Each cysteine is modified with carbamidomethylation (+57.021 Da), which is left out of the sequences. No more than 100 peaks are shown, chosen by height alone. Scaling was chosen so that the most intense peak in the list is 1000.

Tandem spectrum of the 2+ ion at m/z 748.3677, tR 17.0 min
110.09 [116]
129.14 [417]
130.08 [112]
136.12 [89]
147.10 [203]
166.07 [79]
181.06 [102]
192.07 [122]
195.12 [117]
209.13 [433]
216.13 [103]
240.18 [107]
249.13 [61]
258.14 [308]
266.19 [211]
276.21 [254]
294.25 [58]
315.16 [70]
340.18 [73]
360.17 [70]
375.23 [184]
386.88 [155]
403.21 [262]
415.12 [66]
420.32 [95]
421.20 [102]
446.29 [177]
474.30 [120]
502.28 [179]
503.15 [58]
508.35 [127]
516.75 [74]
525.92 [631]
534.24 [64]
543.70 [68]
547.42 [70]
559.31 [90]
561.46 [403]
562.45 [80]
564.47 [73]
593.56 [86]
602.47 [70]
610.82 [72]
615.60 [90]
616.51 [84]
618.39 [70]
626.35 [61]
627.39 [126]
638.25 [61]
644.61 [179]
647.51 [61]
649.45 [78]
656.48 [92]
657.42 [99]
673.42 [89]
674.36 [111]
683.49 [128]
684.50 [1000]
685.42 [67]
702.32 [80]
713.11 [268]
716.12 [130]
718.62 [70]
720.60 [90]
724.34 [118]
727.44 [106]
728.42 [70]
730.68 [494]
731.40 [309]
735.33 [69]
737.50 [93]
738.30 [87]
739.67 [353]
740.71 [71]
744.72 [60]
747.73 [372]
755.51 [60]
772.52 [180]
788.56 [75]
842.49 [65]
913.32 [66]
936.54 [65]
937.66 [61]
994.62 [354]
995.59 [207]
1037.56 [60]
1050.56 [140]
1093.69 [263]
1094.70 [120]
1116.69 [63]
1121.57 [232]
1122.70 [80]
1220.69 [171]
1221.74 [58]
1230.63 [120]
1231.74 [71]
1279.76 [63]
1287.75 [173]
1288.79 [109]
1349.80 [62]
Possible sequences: {"AHGHVGNVYDAVEK": 0.99}
Chemical formula: C65H98N20O21
Calculated mass: 1494.7215 Da
Precursor error: -0.5 ppm
Bonds covered: 12 of 13
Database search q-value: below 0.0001
From protein: Filamin/ABP280 repeat-containing protein (TGME49_285990, S8GR55)
Taxon: Toxoplasma gondii
Measured neutral mass: 1494.721 Da
Order not fixed by the main ion series: Y9-D10
Annotation:
mz,ion
147.10,y1
276.21,y2
446.29,y4
724.34,y6
994.62,y9
1093.69,y10
547.42,y10^2+
1230.63,y11
1287.75,y12
644.61,y12^2+
713.11,y13^2+
209.13,b2
266.19,b3
403.21,b4
502.28,b5
559.31,b6
673.42,b7
772.52,b8
386.88,b8^2+
1050.56,b10
525.92,b10^2+
1121.57,b11
1220.69,b12
1349.80,b13
129.14,y1-H2O
249.13,b3-NH3
755.51,b8-NH3
474.30,a5
375.23,y3 or a4
561.46,y5 or b11^2+
739.67,p-H2O^2+
110.09,imm. H
136.12,imm. Y
503.15,b5 13C
995.59,y9 13C
1094.70,y10 13C
1122.70,b11 13C
1221.74,b12 13C
1231.74,y11 13C
1288.79,y12 13C

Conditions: Taxonomy: Toxoplasma gondii. Cryo-EM structures of the Toxoplasma gondii conoid complexes were determined and conoid proteins identified. Proteomics of isolated conoid preparations (gel-separated, pooled sections) supported protein identification; a single run is deposited. Protease used: trypsin. The peptides were measured on Orbitrap Eclipse. Fragment m/z values are accurate only to about 0.5.